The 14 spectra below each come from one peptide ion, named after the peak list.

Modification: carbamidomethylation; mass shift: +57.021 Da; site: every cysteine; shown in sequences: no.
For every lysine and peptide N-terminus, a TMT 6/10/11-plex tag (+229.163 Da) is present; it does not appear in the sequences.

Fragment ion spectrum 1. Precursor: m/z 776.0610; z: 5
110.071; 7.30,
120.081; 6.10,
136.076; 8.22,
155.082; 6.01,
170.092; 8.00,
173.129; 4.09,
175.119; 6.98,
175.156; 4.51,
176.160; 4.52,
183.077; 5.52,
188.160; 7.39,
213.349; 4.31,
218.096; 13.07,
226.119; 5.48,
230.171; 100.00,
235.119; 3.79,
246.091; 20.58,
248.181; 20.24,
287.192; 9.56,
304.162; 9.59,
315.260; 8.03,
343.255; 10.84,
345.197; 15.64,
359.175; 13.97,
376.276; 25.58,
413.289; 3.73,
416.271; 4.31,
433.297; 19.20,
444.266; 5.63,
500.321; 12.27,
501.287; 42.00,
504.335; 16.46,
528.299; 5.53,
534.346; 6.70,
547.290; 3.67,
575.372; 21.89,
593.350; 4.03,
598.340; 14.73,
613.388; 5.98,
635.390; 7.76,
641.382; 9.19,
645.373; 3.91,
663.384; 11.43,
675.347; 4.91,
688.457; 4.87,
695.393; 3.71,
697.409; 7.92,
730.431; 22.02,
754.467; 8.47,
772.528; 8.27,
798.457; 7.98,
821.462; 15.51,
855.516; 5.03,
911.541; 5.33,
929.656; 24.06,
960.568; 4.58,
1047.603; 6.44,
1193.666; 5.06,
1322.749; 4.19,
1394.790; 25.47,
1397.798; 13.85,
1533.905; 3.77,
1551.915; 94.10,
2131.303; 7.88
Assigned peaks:
230.171	intact tag
501.287	b3
376.276	y1
929.656	y4
345.197	b1
598.340	b4
2131.303	y15
444.266	b2
416.271	a2
1533.905	y22-H2O²⁺
695.393	b5
Best candidate: DVGPPPPVSKPSEPRPSPEPQISIPVKK
P(correct): 90%
Formula: C166[13C]16H299N39[15N]4O48; Intensity explained: 30%; Protein's organism: Homo sapiens

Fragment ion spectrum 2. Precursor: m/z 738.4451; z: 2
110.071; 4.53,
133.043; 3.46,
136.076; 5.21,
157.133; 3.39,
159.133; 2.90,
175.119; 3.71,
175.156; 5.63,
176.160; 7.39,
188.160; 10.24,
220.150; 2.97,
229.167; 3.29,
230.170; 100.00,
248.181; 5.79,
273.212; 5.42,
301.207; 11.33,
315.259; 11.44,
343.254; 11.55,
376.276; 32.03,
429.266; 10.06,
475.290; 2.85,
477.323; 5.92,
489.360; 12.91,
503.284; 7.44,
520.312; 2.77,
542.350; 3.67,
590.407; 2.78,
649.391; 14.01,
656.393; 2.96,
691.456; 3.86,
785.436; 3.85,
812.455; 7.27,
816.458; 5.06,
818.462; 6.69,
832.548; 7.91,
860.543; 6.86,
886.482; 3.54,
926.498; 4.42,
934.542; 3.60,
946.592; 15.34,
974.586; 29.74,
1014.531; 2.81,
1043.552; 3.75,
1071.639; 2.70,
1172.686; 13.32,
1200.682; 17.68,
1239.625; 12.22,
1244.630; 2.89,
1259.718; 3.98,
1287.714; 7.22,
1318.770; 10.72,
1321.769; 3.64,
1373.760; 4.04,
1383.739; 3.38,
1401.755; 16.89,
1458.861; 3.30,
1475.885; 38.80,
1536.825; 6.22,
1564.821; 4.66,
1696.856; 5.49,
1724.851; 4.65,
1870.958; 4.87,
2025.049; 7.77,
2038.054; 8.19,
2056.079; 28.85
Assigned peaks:
230.170	intact tag
1475.885	precursor
376.276	y1
301.207	b1
429.266	b2
477.323	y2
273.212	a1
691.456	y4
785.436	b5
542.350	b3
934.542	y6
886.482	b6
656.393	b4
590.407	y3
Best candidate: AQLNETLTK
P(correct): 90%
Formula: C59[13C]8H116N14[15N]2O20; Intensity explained: 37%; Protein's organism: Homo sapiens

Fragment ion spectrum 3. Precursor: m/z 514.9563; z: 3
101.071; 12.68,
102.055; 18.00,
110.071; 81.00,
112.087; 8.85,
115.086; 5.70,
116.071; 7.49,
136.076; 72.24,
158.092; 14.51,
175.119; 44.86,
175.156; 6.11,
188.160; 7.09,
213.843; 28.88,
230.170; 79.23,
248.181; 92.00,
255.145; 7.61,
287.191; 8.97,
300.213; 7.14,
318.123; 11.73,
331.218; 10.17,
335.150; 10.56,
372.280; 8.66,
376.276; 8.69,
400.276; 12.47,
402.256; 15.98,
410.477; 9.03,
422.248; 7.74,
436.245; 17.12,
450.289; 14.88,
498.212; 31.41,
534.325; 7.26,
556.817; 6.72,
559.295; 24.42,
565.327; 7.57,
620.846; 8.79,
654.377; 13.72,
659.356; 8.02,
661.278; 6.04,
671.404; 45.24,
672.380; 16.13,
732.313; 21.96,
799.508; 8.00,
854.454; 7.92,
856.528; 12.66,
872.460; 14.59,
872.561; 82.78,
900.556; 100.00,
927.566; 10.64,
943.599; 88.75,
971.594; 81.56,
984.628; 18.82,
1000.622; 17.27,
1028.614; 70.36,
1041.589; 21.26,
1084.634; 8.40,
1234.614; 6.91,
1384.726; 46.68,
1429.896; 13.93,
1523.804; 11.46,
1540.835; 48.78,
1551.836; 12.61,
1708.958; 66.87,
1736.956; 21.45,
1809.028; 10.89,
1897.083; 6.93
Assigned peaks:
230.170	intact tag
671.404	b4
175.119	y1
559.295	y5
1041.589	b8
102.055	E immonium
436.245	b6²⁺
672.380	y6
872.460	y8
158.092	y1-NH3
654.377	b4-NH3
101.071	Q immonium
287.191	b1
112.087	R-NH3 immonium
620.846	b10²⁺
854.454	b6-NH3
556.817	b9²⁺
Best candidate: GRLDAELGAQQR
P(correct): 98%
Formula: C61[13C]4H112N21[15N]O21; Intensity explained: 22%; Protein's organism: Homo sapiens

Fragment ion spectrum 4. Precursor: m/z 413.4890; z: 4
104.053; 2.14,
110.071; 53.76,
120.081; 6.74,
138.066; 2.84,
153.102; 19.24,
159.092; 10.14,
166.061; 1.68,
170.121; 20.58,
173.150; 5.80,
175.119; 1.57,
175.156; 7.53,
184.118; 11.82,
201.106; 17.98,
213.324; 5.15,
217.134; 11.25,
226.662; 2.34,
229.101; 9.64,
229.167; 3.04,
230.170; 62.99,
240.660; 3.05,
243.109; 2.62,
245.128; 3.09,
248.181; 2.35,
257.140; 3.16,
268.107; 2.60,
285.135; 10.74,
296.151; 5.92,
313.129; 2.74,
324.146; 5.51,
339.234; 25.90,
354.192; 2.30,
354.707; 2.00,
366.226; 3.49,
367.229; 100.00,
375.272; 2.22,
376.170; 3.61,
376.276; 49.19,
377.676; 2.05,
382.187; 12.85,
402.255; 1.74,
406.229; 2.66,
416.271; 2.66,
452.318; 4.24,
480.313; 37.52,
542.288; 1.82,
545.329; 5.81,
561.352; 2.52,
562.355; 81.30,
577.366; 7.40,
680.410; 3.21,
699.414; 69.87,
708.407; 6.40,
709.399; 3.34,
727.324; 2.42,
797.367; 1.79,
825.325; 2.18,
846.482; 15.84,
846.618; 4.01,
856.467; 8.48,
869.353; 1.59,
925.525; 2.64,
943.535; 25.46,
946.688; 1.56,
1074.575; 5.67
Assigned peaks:
367.229	b1
562.355	y2
699.414	y3
230.170	intact tag
110.071	H immonium
376.276	y1
480.313	b2
339.234	a1
943.535	y5
201.106	PM-CO internal
846.482	y4
382.187	PFH internal
184.118	b1²⁺
217.134	PF-CO internal
285.135	FH internal
159.092	W immonium
229.101	PM internal
577.366	b3
120.081	F immonium
708.407	b4
296.151	HW-CO internal
545.329	y2-NH3
1074.575	y6
324.146	HW internal
452.318	a2
376.170	MPF internal
680.410	a4
257.140	FH-CO internal
245.128	PF internal
240.660	b2²⁺
104.053	M immonium
354.707	b4²⁺
Best candidate: HLPMPFHWK
P(correct): 99%
Formula: C75[13C]8H121N17[15N]2O14S; Intensity explained: 84%; Protein's organism: Homo sapiens

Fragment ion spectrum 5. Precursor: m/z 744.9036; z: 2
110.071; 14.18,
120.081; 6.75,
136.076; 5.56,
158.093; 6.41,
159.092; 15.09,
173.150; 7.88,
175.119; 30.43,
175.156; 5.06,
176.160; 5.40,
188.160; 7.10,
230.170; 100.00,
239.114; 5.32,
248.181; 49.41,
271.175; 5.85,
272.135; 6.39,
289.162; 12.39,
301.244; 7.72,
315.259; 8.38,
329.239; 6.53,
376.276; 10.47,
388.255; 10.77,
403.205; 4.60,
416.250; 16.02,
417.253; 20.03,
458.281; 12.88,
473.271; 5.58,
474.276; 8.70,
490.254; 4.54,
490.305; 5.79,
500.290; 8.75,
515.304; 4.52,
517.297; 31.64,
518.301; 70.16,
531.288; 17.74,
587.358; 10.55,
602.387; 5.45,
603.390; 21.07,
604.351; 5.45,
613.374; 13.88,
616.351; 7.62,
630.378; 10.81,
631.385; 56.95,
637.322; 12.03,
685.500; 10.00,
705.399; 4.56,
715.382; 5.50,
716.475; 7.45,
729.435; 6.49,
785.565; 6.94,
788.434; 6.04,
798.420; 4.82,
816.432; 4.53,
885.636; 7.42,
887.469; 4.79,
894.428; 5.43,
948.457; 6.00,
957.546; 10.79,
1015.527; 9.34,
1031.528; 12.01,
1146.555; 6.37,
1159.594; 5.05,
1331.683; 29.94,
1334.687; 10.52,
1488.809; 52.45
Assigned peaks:
230.170	intact tag
1488.809	precursor
175.119	y1
159.092	W immonium
458.281	b2
1031.528	y8
1015.527	b7
315.259	a1
158.093	y1-NH3
1146.555	y9
788.434	a5
271.175	y2-NH3
715.382	b4
798.420	b5-H2O
887.469	b6
816.432	b5
Best candidate: LDQETAQWLR
P(correct): 99%
Formula: C63[13C]4H106N17[15N]O20; Intensity explained: 32%; Protein's organism: Homo sapiens

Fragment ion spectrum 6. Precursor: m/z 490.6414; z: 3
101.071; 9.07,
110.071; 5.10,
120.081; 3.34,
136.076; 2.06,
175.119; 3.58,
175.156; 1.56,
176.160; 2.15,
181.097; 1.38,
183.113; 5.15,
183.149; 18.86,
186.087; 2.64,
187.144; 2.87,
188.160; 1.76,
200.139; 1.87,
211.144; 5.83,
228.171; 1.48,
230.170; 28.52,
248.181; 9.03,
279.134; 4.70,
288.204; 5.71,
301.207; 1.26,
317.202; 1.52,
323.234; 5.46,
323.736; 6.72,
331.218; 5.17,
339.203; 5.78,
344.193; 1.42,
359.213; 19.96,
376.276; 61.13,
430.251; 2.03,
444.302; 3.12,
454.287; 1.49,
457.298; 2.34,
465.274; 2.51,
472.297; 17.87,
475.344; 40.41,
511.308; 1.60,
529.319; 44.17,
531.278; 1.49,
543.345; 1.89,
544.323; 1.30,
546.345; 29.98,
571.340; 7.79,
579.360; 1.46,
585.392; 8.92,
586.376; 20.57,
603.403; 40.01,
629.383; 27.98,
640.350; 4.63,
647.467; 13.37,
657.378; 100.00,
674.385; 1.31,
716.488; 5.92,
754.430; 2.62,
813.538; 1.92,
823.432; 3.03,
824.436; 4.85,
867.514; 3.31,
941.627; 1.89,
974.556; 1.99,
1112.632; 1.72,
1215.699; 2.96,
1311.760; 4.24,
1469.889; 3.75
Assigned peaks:
657.378	b4
376.276	y1
529.319	b3
475.344	y2
603.403	y3
230.170	intact tag
629.383	a4
586.376	y3-NH3
359.213	b1
183.149	PL-CO internal
472.297	b2
101.071	Q immonium
585.392	y3-H2O
716.488	y4
211.144	PL internal
339.203	QPL internal
331.218	a1
640.350	b4-NH3
867.514	b6
444.302	a2
186.087	GQ internal
754.430	b5
813.538	y5
511.308	b3-H2O
454.287	b2-H2O
Best candidate: ELGQPLQVK
P(correct): 99%
Formula: C61[13C]8H118N14[15N]2O18; Intensity explained: 75%; Protein's organism: Homo sapiens

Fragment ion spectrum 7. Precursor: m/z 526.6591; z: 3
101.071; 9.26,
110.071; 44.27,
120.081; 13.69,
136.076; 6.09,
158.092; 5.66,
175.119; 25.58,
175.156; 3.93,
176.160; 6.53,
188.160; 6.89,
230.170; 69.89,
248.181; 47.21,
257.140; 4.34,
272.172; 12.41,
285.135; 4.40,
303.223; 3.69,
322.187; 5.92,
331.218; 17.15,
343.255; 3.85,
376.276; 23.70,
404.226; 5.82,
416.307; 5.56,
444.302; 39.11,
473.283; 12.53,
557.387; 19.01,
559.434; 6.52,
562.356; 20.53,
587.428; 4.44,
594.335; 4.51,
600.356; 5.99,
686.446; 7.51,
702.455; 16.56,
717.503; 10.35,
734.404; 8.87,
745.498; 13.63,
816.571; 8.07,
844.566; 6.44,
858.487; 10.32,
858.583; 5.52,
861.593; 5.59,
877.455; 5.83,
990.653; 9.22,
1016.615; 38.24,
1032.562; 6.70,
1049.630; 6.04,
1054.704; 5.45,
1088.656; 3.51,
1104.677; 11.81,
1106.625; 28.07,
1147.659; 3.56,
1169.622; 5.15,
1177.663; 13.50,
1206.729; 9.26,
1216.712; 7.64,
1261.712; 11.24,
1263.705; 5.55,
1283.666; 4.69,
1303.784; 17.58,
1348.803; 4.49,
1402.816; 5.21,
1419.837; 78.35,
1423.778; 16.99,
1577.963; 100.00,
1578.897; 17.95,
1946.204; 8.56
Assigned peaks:
1577.963	precursor
230.170	intact tag
1016.615	b6
376.276	y1
562.356	y2
745.498	b3
717.503	a3
734.404	y4
816.571	a4
559.434	a1
844.566	b4
587.428	b1
Best candidate: KGTVGDWK
P(correct): 90%
Formula: C64[13C]12H123N14[15N]3O18; Intensity explained: 32%; Protein's organism: Homo sapiens

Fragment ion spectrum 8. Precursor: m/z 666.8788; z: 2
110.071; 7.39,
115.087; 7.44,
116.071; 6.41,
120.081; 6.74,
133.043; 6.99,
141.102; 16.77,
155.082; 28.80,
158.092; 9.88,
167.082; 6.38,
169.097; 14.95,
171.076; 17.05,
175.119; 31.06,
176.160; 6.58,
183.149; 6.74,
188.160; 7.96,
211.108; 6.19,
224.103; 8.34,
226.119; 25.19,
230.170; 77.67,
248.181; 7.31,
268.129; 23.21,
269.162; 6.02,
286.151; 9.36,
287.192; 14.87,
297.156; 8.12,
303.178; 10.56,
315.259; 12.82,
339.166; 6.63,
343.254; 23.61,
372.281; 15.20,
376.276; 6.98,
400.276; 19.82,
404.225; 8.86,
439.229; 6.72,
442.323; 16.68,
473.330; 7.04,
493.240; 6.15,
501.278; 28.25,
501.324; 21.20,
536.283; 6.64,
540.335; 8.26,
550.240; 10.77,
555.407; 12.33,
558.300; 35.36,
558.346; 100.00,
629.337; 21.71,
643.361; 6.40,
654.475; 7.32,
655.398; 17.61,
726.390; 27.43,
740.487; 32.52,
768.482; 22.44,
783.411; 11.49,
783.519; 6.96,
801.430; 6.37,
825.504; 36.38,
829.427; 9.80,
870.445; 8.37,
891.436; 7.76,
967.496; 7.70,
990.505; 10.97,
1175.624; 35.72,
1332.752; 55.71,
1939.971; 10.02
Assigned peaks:
230.170	intact tag
1332.752	precursor
175.119	y1
343.254	b1
442.323	b2
315.259	a1
555.407	b3
990.505	y8
550.240	y4
303.178	y2
158.092	y1-NH3
286.151	y2-NH3
891.436	y7
654.475	b4
133.043	C(cam) immonium
783.519	b5
Best candidate: LVIVESCQR
P(correct): 99%
Formula: C54[13C]4H102N15[15N]O17S; Intensity explained: 29%; Protein's organism: Homo sapiens

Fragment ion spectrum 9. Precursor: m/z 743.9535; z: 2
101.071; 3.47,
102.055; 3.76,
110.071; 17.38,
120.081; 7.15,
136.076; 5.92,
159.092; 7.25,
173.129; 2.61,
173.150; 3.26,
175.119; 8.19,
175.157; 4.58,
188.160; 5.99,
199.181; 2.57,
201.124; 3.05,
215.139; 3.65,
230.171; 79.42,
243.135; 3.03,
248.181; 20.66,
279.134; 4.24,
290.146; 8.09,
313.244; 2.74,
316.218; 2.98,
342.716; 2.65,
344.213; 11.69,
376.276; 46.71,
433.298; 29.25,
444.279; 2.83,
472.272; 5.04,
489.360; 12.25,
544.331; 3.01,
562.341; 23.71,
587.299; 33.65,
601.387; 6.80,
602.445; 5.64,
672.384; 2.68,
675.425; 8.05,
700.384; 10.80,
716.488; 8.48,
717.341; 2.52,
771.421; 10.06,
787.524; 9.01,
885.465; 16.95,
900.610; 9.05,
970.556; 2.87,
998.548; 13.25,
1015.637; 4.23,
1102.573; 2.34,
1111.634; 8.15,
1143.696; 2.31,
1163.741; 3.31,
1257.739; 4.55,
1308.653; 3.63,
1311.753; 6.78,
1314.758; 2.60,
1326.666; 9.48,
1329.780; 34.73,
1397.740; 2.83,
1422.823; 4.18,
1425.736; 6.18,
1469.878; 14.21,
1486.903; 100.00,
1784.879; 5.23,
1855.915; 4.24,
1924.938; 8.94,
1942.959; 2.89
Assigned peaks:
1486.903	precursor
230.171	intact tag
376.276	y1
587.299	b3
885.465	b6
998.548	b7
489.360	y2
344.213	b1
700.384	b4
771.421	b5
900.610	y6
787.524	y5
716.488	y4
1111.634	b8
602.445	y3
472.272	b2
1015.637	y7
101.071	Q immonium
316.218	a1
970.556	a7
444.279	a2
672.384	a4
1143.696	y8
Best candidate: NQDLANLIK
P(correct): 99%
Formula: C60[13C]8H117N15[15N]2O19; Intensity explained: 57%; Protein's organism: Homo sapiens

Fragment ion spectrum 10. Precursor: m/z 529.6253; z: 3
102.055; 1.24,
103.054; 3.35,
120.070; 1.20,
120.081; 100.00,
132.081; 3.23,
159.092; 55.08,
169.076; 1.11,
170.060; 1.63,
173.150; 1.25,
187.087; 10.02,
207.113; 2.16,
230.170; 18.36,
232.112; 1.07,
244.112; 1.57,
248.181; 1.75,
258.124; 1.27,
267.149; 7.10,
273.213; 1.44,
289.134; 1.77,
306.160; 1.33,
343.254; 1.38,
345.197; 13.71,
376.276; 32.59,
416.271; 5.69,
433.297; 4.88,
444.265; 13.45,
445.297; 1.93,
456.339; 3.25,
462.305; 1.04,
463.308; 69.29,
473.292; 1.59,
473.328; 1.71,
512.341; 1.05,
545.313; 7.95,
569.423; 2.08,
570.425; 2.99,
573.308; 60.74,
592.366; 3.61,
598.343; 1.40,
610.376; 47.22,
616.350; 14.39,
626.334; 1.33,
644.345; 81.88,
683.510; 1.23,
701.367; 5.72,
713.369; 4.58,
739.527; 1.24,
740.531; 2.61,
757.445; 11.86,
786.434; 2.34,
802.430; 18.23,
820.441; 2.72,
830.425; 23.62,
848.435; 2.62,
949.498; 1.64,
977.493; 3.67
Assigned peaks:
120.081	F immonium
644.345	b4
463.308	y2
573.308	b3
159.092	W immonium
610.376	y3
376.276	y1
830.425	b5
230.170	intact tag
802.430	a5
616.350	a4
345.197	b1
444.265	b2
757.445	y4
545.313	a3
416.271	a2
977.493	b6
592.366	y3-H2O
445.297	y2-H2O
949.498	a6
626.334	b4-H2O
258.124	AW internal
102.055	E immonium
Best candidate: DVEAWFFSK
P(correct): 99%
Formula: C71[13C]8H113N13[15N]2O19; Intensity explained: 87%; Protein's organism: Homo sapiens

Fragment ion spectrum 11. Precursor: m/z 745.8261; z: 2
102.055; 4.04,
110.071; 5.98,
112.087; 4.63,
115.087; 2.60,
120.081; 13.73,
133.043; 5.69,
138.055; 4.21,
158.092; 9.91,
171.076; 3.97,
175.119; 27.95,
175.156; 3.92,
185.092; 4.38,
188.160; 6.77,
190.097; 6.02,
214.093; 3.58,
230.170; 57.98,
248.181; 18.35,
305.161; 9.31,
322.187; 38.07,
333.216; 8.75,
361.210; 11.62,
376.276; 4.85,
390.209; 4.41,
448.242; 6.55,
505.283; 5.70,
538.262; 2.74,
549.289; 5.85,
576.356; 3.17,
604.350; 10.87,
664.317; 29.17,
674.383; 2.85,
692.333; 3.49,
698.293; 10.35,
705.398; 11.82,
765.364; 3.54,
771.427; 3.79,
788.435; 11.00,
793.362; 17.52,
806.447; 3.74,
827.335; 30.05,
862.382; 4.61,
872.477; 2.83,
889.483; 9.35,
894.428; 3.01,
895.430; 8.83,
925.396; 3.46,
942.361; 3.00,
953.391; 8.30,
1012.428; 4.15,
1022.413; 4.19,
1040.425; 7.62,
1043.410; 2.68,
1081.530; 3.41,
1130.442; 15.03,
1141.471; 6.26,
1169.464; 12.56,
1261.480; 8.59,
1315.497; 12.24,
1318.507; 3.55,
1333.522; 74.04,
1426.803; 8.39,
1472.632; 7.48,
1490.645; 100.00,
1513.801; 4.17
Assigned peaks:
1490.645	precursor
230.170	intact tag
322.187	y2
827.335	y6
664.317	b4
175.119	y1
793.362	b5
1130.442	y9
120.081	F immonium
1169.464	b8
361.210	b1
698.293	y5
158.092	y1-NH3
305.161	y2-NH3
333.216	a1
953.391	b6
1040.425	b7
448.242	b2
1141.471	a8
549.289	b3
133.043	C(cam) immonium
112.087	R-NH3 immonium
1022.413	b7-H2O
1012.428	a7
102.055	E immonium
765.364	a5
925.396	a6
942.361	y7
538.262	y4
1043.410	y8
Best candidate: MSTDECSEFR
P(correct): 99%
Formula: C57[13C]4H96N15[15N]O23S2; Intensity explained: 63%; Protein's organism: Homo sapiens

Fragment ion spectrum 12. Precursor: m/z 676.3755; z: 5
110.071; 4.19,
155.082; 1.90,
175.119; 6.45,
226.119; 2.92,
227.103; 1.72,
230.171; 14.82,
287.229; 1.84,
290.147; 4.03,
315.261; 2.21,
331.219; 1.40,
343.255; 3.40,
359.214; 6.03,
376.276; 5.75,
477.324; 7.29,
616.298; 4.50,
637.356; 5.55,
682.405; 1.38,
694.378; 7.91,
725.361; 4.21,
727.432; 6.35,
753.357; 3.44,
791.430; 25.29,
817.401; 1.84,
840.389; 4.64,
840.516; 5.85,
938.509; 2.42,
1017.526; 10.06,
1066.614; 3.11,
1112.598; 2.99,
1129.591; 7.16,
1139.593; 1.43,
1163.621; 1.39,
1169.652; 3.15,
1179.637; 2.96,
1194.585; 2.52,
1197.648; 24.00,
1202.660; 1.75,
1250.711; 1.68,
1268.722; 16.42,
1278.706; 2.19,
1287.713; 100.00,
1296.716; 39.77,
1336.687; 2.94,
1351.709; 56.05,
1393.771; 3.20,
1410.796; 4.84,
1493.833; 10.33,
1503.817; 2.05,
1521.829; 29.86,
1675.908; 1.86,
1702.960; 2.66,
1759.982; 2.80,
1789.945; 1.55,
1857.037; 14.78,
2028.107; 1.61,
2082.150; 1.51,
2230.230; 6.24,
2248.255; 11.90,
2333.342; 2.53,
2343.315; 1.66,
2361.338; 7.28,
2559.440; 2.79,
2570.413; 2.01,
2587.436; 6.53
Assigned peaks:
1296.716	b7
1521.829	b9
791.430	y5
1197.648	b6
1268.722	a7
230.171	intact tag
1857.037	y13
2248.255	b14
1493.833	a9
1017.526	y7
694.378	y4
477.324	y2
2361.338	b15
2587.436	b17
727.432	PGNTK internal
2230.230	b14-H2O
359.214	b1
840.516	PGNTKI internal
376.276	y1
637.356	y3
840.389	b5
616.298	b3
725.361	a4
110.071	H immonium
753.357	b4
1393.771	b8
1169.652	a6
1112.598	y8-H2O
1179.637	b6-H2O
226.119	PQ internal
1759.982	y12
2559.440	a17
1702.960	y11
2333.342	a15
938.509	PCHSKV internal
1278.706	b7-H2O
1503.817	b9-H2O
2570.413	b17-NH3
155.082	PG internal
1675.908	b11
227.103	PE internal
2343.315	b15-H2O
1789.945	b12
2082.150	y15
331.219	a1
Best candidate: EPCHSKVPQPGNTKIPEPGCTK
P(correct): 99%
Formula: C136[13C]16H249N35[15N]4O42S2; Intensity explained: 62%; Protein's organism: Homo sapiens

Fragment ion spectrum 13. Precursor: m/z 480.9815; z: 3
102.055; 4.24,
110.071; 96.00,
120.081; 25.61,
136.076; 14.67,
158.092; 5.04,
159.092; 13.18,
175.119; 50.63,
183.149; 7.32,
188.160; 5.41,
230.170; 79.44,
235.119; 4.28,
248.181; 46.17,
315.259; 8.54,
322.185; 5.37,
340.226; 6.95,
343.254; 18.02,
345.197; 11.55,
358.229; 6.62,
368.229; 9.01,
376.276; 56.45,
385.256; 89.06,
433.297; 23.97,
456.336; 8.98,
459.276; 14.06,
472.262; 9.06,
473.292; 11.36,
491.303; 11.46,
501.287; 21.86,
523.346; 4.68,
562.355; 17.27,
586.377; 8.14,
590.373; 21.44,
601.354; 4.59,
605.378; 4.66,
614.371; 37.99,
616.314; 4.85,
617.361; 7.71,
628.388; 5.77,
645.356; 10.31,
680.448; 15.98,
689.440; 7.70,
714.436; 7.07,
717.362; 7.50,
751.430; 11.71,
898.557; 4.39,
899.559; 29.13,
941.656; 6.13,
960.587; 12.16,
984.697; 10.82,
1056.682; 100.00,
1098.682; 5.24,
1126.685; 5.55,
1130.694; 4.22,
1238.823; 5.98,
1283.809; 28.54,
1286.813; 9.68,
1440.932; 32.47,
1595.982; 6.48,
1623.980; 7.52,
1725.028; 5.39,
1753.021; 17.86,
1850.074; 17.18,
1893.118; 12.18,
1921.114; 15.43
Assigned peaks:
1056.682	b5
385.256	y3
230.170	intact tag
175.119	y1
1440.932	precursor
343.254	b1
368.229	y3-NH3
456.336	b2
315.259	a1
714.436	IQKD internal
941.656	b4
1098.682	y7
158.092	y1-NH3
601.354	QKD internal
Best candidate: IIQKDPLR
P(correct): 95%
Formula: C60[13C]8H119N15[15N]2O16; Intensity explained: 36%; Protein's organism: Homo sapiens

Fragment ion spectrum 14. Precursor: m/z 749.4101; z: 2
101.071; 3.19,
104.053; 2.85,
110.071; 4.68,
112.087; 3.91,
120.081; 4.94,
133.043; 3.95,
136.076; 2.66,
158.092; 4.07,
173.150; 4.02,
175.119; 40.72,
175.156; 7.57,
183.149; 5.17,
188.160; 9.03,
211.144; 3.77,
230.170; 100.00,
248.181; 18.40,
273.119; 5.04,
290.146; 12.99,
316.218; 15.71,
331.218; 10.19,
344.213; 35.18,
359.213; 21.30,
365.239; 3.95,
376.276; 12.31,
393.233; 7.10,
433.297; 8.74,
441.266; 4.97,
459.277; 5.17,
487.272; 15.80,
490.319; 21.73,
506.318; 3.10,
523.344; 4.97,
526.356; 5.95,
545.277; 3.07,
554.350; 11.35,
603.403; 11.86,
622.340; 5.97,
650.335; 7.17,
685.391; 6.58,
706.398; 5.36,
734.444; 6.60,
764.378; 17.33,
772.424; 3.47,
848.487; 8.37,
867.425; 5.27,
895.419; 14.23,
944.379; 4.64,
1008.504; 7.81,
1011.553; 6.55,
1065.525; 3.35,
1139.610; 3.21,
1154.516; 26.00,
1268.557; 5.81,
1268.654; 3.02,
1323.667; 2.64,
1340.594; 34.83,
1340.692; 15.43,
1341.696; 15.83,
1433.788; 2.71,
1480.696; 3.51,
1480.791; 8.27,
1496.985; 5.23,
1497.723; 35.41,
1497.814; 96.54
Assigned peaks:
230.170	intact tag
1497.814	precursor
490.319	y3
359.213	b1
764.378	b4
487.272	b2
895.419	b5
376.276	y1
603.403	y4
331.218	a1
433.297	y2
848.487	y6
1008.504	b6
650.335	b3
734.444	y5
1011.553	y7
622.340	a3
867.425	a5
459.277	a2
1065.525	b7
1139.610	y8
101.071	Q immonium
104.053	M immonium
136.076	Y immonium
Best candidate: EQYNMLGGK
P(correct): 99%
Formula: C60[13C]8H110N14[15N]2O19S; Intensity explained: 50%; Protein's organism: Homo sapiens

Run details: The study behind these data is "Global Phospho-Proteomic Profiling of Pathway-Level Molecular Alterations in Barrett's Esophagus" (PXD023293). Organism of origin: Homo sapiens. Digestion protease: trypsin. Mass spectrometer: Q Exactive HF-X. Where isotope peaks gave a fragment's charge, it was converted to its singly charged m/z.